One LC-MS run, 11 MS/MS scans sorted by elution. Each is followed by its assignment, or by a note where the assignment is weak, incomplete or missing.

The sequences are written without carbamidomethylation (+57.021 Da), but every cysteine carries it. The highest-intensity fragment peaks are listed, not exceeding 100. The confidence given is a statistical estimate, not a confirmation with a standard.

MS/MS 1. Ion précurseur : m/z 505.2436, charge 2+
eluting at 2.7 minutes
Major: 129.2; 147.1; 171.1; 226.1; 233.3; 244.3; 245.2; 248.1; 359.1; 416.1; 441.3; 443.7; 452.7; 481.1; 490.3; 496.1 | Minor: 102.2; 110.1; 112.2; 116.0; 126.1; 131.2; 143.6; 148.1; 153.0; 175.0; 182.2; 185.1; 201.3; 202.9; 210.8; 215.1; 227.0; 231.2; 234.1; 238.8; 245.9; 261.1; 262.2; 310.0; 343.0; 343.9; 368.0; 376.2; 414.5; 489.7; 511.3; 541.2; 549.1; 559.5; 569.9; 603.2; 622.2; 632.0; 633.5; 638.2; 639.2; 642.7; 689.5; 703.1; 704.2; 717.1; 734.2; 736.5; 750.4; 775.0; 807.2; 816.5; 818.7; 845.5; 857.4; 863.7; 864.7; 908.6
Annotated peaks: no assignments
Suggested sequence: no reliable match

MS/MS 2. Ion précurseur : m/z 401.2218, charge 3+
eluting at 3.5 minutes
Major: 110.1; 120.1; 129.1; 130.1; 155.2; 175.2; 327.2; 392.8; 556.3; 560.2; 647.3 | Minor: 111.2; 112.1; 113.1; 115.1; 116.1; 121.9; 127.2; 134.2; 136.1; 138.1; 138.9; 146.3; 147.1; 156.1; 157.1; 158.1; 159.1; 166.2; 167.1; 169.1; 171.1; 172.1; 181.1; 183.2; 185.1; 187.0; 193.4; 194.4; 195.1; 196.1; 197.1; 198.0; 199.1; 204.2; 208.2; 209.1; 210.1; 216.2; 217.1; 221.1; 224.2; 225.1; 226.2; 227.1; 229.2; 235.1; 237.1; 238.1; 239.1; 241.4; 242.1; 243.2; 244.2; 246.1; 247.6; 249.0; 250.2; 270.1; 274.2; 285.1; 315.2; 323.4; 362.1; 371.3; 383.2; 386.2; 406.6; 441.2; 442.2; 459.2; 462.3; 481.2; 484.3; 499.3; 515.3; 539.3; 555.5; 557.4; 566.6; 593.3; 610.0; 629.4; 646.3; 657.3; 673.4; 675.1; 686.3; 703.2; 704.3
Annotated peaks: no assignments
Suggested sequence: no reliable match

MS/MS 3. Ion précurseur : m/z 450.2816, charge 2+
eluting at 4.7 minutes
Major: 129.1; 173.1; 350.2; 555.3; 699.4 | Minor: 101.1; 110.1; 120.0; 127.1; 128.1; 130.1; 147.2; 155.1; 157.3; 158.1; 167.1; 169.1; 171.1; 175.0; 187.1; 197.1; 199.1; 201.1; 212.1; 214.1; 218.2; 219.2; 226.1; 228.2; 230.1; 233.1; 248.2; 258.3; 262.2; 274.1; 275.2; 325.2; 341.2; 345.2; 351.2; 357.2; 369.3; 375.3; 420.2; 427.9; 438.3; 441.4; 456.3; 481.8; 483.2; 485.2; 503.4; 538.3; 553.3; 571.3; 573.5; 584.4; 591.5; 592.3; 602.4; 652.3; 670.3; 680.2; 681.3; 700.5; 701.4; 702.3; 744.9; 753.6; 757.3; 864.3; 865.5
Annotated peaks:
  147.2 y1
  262.2 y2
  375.3 y3
  503.4 y4
  602.4 y5
  699.4 y6
  350.2 y6(2+)
  201.1 b2
  129.1 y1-H2O
  357.2 y3-H2O
  584.4 y5-H2O
  341.2 y6-H2O(2+)
  173.1 a2
  369.3 a4
  441.4 p-H2O(2+)
  700.5 y6 iso1
Suggested sequence: TVPVKIDK (fairly confident, 95%)
Calculated mass: 898.5488 Da

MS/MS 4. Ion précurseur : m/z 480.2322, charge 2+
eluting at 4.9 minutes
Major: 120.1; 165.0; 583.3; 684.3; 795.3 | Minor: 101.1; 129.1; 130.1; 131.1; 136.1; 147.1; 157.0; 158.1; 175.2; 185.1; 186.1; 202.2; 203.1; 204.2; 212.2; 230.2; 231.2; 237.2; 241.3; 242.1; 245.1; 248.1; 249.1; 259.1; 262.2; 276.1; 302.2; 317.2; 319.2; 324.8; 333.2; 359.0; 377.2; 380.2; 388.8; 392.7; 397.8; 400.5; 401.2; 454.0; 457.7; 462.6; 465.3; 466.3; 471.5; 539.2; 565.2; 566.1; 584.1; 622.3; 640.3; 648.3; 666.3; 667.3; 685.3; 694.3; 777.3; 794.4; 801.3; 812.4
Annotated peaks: no assignments
Suggested sequence: unknown

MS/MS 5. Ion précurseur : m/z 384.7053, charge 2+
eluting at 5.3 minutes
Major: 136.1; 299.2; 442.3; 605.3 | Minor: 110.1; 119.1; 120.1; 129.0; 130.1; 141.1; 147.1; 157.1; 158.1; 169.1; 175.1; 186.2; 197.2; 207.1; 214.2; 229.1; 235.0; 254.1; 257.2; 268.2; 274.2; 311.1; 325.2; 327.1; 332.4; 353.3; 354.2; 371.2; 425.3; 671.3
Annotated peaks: no assignments
Suggested sequence: unassigned

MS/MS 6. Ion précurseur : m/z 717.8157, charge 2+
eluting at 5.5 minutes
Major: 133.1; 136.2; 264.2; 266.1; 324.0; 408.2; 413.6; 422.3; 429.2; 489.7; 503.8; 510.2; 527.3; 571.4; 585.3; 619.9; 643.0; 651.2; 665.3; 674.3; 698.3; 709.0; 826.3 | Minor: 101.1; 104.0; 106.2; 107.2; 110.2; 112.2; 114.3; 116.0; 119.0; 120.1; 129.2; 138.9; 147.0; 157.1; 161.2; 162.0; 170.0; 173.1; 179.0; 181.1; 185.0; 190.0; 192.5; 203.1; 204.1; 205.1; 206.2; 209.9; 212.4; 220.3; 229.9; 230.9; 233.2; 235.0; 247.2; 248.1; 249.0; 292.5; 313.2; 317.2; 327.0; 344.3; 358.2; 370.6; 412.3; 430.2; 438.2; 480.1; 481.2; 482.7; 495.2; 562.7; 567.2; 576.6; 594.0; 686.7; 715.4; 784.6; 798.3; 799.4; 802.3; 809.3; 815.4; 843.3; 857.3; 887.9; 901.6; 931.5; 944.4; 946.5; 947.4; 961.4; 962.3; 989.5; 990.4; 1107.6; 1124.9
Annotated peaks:
  106.2 y1
  266.1 y2
  429.2 y3
  313.2 b2
  412.3 b3
  527.3 b4
  715.4 b6
  358.2 b6(2+)
  843.3 b7
  422.3 b7(2+)
  503.8 b8(2+)
  585.3 b9(2+)
  665.3 b10(2+)
  248.1 y2-H2O
  510.2 b4-NH3
  567.2 b5-NH3
  698.3 b6-NH3
  989.5 b8-NH3
  129.2 a1
  815.4 a7
  709.0 p-H2O(2+)
  104.0 Imm-M
  136.2 Imm-Y
  430.2 y3 iso1
  990.4 b8-NH3 iso1
Suggested sequence: RRVDGMQYYCS (confident, 98%)
Calculated mass: 1433.6180 Da

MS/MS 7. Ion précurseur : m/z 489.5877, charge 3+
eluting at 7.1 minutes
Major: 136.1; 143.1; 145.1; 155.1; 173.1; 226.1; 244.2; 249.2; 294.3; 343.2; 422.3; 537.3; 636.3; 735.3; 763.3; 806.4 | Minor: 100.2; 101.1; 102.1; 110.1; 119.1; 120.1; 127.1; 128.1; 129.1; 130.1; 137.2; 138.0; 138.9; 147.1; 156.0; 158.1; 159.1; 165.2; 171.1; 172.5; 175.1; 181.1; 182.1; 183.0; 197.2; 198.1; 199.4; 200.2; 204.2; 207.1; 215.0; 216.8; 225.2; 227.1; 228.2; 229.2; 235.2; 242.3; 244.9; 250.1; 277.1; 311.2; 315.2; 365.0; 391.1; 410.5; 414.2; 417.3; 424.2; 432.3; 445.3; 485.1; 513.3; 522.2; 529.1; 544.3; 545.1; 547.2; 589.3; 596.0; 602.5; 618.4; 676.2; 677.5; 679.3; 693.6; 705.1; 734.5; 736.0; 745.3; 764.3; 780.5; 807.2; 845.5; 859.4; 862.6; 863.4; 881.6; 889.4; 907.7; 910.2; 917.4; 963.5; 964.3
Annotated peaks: no assignments
Suggested sequence: no reliable match

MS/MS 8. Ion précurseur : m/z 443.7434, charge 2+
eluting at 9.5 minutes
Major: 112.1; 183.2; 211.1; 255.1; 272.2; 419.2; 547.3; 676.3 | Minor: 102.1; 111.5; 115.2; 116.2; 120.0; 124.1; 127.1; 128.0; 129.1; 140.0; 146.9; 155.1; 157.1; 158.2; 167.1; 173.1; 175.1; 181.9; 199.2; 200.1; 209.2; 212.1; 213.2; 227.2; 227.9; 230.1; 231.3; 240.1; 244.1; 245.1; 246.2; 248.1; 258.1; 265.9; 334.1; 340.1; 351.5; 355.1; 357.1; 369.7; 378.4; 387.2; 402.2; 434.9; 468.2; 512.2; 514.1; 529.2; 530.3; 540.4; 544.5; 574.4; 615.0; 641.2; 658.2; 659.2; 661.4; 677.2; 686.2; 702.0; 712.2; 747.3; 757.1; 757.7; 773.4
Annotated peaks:
  175.1 y1
  272.2 y2
  547.3 y4
  676.3 y5
  773.4 y6
  387.2 y6(2+)
  211.1 b2
  340.1 b3
  157.1 y1-H2O
  158.2 y1-NH3
  255.1 y2-NH3
  530.3 y4-NH3
  658.2 y5-H2O
  378.4 y6-H2O(2+)
  183.2 a2
  659.2 y5-H2O iso1
  677.2 y5 iso1
Suggested sequence: LPEM[Oxidation]KPR (tentative, 45%) or LPEKM[Oxidation]PR (doubtful, 10%)
These differ by one swap of neighbours.

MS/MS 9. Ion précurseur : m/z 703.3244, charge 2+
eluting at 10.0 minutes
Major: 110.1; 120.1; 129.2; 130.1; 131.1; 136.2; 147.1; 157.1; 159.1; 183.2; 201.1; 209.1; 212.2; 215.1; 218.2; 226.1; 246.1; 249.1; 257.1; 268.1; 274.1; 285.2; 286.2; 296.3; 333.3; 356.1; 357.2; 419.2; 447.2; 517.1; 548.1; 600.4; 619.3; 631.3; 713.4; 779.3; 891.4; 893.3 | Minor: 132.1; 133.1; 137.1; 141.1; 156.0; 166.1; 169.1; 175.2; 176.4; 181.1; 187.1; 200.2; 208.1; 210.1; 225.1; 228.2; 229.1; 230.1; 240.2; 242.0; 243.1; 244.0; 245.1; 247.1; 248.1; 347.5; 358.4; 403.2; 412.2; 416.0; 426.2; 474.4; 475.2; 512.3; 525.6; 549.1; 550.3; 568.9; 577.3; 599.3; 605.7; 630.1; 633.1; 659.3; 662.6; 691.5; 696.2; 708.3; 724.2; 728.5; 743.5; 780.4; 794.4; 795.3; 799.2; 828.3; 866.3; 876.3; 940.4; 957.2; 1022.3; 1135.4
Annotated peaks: no assignments
Suggested sequence: no peptide assigned

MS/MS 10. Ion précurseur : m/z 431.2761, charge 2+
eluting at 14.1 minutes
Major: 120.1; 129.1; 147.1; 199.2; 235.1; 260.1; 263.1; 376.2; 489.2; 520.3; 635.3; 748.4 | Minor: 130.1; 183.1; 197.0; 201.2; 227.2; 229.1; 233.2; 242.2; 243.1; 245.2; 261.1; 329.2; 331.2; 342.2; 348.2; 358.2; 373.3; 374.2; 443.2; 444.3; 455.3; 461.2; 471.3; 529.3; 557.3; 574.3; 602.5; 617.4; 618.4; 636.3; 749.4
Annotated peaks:
  147.1 y1
  260.1 y2
  373.3 y3
  520.3 y4
  635.3 y5
  748.4 y6
  227.2 b2
  342.2 b3
  489.2 b4
  602.5 b5
  129.1 y1-H2O
  242.2 y2-H2O
  618.4 y5-NH3
  471.3 b4-H2O
  199.2 a2
  461.2 a4
  574.3 a5
  120.1 Imm-F
  374.2 y3 iso1
  636.3 y5 iso1
  749.4 y6 iso1
Suggested sequence: LLDFILK (tentative, 45%) or LLDFLIK (tentative, 45%)
I/L variants: identical fragment masses.

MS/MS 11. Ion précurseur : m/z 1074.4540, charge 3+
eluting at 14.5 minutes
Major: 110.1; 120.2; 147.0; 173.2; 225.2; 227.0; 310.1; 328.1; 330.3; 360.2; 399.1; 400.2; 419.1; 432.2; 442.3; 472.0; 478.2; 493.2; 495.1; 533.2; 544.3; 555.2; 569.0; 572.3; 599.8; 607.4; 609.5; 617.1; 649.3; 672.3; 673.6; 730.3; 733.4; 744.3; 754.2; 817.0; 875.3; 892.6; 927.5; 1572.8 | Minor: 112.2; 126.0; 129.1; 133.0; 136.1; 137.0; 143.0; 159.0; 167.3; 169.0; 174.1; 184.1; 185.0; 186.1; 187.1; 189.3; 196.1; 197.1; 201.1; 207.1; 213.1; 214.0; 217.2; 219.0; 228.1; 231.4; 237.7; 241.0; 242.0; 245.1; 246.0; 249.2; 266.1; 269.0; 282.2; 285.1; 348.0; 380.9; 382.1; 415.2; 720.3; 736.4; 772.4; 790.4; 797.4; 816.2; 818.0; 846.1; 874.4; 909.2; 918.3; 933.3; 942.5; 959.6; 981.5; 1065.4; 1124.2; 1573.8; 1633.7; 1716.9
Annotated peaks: no assignments
Suggested sequence: unassigned

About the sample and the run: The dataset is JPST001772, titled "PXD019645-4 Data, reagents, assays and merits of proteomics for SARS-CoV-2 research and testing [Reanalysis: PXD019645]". Digestion of the proteins employed trypsin. Which instrument? Orbitrap Fusion Lumos. Expect fragment mass errors of up to 0.5 m/z.